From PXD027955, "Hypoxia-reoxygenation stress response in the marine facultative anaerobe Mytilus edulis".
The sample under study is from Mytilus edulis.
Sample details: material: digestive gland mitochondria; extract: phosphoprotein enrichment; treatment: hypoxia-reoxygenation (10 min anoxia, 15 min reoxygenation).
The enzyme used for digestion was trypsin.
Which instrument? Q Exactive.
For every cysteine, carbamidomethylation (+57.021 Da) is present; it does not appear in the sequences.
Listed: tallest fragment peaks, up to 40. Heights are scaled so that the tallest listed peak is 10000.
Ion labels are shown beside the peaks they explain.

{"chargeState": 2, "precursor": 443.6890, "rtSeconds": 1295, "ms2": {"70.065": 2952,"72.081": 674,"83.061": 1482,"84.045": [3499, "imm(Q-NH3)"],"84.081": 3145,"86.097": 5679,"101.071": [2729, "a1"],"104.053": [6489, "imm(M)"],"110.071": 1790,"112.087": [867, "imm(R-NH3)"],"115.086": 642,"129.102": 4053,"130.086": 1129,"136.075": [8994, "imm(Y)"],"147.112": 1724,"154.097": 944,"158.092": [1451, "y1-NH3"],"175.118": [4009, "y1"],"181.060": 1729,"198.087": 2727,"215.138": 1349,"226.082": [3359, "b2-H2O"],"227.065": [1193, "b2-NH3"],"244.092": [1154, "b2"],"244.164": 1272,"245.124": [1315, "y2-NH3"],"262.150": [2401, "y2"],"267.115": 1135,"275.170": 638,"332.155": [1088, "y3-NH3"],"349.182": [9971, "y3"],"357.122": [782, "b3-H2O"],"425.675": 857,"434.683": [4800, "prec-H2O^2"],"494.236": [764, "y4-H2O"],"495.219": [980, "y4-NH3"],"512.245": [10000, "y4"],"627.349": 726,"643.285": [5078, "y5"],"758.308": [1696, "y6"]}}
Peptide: QDMYSSR 99%
Modifications: none | Chemical formula: C35H55N11O14S | Matched intensity: 68% | Bonds covered: 6 of 6 | Source protein: OCIA domain-containing protein (MEDL_19225, A0A8S3R6L1) | Protein's organism: Mytilus edulis | Measured neutral mass: 885.363 Da